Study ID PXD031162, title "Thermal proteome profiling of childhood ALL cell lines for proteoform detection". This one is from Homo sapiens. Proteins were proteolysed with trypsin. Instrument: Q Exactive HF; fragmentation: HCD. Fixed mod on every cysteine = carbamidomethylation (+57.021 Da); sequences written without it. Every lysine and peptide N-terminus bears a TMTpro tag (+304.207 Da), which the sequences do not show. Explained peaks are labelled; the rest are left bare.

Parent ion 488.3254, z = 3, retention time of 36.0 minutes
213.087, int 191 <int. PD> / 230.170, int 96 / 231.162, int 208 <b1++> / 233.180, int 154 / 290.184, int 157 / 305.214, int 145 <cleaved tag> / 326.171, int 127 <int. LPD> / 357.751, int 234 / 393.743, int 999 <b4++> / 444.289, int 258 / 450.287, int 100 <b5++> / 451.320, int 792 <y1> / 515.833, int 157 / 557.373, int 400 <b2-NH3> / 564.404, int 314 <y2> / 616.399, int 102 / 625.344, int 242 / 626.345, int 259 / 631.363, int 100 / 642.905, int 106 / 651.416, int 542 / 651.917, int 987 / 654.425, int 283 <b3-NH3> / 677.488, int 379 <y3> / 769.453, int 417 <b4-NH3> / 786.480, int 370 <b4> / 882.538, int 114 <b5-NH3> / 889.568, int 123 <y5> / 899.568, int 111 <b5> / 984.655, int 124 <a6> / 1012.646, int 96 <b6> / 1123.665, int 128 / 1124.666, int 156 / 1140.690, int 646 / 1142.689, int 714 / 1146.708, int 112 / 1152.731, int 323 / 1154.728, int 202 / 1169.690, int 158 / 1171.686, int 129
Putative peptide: RLPDLIK (secure, 99%)
Modified residues: only the fixed ones; Chemical formula: C55[13C]14H121N13[15N]4O16; Monoisotopic mass: 1461.9528 Da; Error: +1.1 ppm; From protein: Glutamine--fructose-6-phosphate aminotransferase [isomerizing] 1 (GFPT1, Q06210); Taxon: Homo sapiens; Observed mass: 1461.954 Da